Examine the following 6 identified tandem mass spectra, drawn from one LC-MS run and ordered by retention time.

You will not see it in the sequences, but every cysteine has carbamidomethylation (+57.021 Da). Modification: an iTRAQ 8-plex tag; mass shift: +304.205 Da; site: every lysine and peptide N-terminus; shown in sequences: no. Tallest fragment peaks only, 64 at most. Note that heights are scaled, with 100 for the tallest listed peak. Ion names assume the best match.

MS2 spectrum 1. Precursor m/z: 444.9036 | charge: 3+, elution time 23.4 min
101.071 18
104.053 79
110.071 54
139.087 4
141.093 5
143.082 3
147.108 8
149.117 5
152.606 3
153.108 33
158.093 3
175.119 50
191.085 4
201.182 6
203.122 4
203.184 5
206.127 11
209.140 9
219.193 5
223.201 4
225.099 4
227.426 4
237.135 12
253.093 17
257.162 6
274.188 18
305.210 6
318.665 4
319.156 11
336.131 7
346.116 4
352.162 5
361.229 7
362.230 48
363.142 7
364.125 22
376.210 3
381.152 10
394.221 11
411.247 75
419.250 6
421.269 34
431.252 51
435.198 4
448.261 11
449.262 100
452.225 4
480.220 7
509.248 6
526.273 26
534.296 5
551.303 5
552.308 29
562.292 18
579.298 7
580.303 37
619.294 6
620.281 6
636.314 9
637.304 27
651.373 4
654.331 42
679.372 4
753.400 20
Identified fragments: 175.119 -> y1, 274.188 -> y2, 411.247 -> y3, 206.127 -> y3(2+), 526.273 -> y4, 654.331 -> y5, 753.400 -> y6, 362.230 -> b1, 449.262 -> b2, 580.303 -> b3, 679.372 -> b4, 158.093 -> y1-NH3, 257.162 -> y2-NH3, 394.221 -> y3-NH3, 509.248 -> y4-NH3, 636.314 -> y5-H2O, 637.304 -> y5-NH3, 318.665 -> y5-H2O(2+), 319.156 -> y5-NH3(2+), 431.252 -> b2-H2O, 562.292 -> b3-H2O, 421.269 -> a2, 552.308 -> a3, 209.140 -> int HV-CO, 225.099 -> int DH-CO, 237.135 -> int HV, 253.093 -> int DH, 352.162 -> int DHV, 381.152 -> int QDH, 480.220 -> int VQDH, 101.071 -> Q immonium, 104.053 -> M immonium, 110.071 -> H immonium, 305.210 -> whole tag
Possible sequences:
  GSMVQDHVR 99%
Chemical formula: C48[13C]7H93N18[15N]O17S
Bonds covered: 8 of 8
Observed mass: 1331.689 Da

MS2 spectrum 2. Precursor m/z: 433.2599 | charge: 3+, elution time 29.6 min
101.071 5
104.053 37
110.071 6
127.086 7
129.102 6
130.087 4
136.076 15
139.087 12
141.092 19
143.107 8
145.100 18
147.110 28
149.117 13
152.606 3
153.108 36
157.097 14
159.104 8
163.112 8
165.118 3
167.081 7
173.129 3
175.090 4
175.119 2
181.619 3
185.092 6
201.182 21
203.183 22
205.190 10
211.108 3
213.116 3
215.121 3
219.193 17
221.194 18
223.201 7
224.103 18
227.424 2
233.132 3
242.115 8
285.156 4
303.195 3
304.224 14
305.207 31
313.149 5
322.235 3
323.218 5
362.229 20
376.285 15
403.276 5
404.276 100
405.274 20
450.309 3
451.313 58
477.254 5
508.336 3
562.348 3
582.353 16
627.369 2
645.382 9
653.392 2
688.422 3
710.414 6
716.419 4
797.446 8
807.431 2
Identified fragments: 451.313 -> y1, 582.353 -> y2, 653.392 -> y3, 710.414 -> y4, 797.446 -> y5, 404.276 -> b1, 645.382 -> b4, 716.419 -> b5, 627.369 -> b4-H2O, 376.285 -> a1, 688.422 -> a5, 313.149 -> int PSGA, 104.053 -> M immonium, 305.207 -> whole tag
Possible sequences:
  VPSGAMK 99%
Chemical formula: C43[13C]14H100N14[15N]2O15S
Bonds covered: 6 of 6
Observed mass: 1296.758 Da

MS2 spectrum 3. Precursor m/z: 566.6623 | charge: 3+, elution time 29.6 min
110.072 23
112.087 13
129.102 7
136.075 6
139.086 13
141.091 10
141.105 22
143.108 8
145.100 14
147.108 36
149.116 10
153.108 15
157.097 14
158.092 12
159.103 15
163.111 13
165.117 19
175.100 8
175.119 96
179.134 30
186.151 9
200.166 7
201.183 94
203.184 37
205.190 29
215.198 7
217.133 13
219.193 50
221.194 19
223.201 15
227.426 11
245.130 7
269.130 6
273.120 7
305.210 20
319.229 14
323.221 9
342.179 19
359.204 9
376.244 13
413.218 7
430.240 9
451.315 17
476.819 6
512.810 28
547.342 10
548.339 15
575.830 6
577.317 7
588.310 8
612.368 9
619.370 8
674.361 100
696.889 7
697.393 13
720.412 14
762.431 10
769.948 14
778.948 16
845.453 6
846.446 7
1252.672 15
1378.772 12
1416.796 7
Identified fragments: 175.119 -> y1, 359.204 -> y3, 430.240 -> y4, 577.317 -> y5, 674.361 -> y6, 376.244 -> b1, 512.810 -> b4(2+), 762.431 -> b9(2+), 158.092 -> y1-NH3, 342.179 -> y3-NH3, 413.218 -> y4-NH3, 112.087 -> R-NH3 immonium, 305.210 -> whole tag
Possible sequences:
  ATKDPFAPSR 99%
Chemical formula: C62[13C]14H124N20[15N]2O21
Bonds covered: 6 of 9
Observed mass: 1696.965 Da

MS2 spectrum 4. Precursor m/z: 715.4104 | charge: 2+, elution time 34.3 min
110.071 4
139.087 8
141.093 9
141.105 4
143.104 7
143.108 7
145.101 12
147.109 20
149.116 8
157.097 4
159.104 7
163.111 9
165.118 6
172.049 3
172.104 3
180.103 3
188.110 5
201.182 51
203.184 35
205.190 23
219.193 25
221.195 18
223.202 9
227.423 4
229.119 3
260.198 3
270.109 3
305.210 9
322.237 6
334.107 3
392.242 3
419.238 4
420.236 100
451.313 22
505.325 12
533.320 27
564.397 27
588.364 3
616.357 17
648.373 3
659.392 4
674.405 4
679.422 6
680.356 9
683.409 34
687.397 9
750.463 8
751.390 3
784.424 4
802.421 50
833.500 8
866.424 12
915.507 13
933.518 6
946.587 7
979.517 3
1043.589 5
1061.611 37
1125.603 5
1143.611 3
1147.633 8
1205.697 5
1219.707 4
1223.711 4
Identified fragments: 451.313 -> y1, 564.397 -> y2, 679.422 -> y3, 750.463 -> y4, 420.236 -> b1, 533.320 -> b2, 680.356 -> b3, 751.390 -> b4, 866.424 -> b5, 833.500 -> y5-CH4SO, 946.587 -> y6-CH4SO, 616.357 -> b3-CH4SO, 687.397 -> b4-CH4SO, 802.421 -> b5-CH4SO, 915.507 -> b6-CH4SO, 392.242 -> a1, 505.325 -> a2, 683.409 -> precursor-CH4SO(2+), 334.107 -> int M(ox)AD, 305.210 -> whole tag
Possible sequences:
  DLM(ox)ADLK 99%
Chemical formula: C48[13C]14H108N14[15N]2O19S
Bonds covered: 6 of 6
Observed mass: 1428.806 Da

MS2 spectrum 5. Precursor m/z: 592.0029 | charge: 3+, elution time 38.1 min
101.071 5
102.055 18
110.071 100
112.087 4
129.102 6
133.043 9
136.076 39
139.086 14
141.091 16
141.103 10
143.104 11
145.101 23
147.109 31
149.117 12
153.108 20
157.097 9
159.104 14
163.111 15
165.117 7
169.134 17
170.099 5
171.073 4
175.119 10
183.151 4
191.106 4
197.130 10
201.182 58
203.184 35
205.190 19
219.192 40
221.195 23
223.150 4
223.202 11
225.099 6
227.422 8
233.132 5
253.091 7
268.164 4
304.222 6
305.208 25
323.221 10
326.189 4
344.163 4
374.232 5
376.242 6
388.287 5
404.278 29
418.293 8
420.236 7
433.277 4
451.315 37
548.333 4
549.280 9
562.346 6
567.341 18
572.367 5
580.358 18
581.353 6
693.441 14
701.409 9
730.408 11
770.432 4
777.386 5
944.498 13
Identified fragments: 451.315 -> y1, 580.358 -> y2, 693.441 -> y3, 404.278 -> b1, 567.341 -> b2, 730.408 -> b3, 944.498 -> b5, 562.346 -> y2-H2O, 102.055 -> E immonium, 110.071 -> H immonium, 136.076 -> Y immonium
Possible sequences:
  VYYVDHIEK 99%
Chemical formula: C69[13C]14H128N18[15N]2O22
Bonds covered: 7 of 8
Observed mass: 1772.987 Da

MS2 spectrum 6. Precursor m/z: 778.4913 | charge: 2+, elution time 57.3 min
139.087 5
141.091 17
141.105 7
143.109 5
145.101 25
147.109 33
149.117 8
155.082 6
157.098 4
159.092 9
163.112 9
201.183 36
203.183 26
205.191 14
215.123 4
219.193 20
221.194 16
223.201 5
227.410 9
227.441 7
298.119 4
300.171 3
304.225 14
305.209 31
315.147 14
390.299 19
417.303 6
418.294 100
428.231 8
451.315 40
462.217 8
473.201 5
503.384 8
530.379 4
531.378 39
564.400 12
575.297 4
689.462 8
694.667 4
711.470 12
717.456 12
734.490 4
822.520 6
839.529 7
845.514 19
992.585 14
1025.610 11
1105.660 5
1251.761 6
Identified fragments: 451.315 -> y1, 564.400 -> y2, 711.470 -> y3, 839.529 -> y4, 1025.610 -> y5, 418.294 -> b1, 531.378 -> b2, 717.456 -> b3, 845.514 -> b4, 992.585 -> b5, 1105.660 -> b6, 390.299 -> a1, 503.384 -> a2, 689.462 -> a3, 300.171 -> int IW, 575.297 -> int IWQF, 159.092 -> W immonium, 305.209 -> whole tag
Possible sequences:
  IIWQFIK 99%
Chemical formula: C63[13C]14H122N16[15N]2O15
Bonds covered: 6 of 6
Observed mass: 1554.968 Da

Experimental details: The specimen is from Capra hircus. Sample details: strain: Anhui white goat; material: ovary; itraq mix: prepubertal and pubertal ovaries. Proteolysis was carried out with trypsin. Instrument used: Q Exactive HF.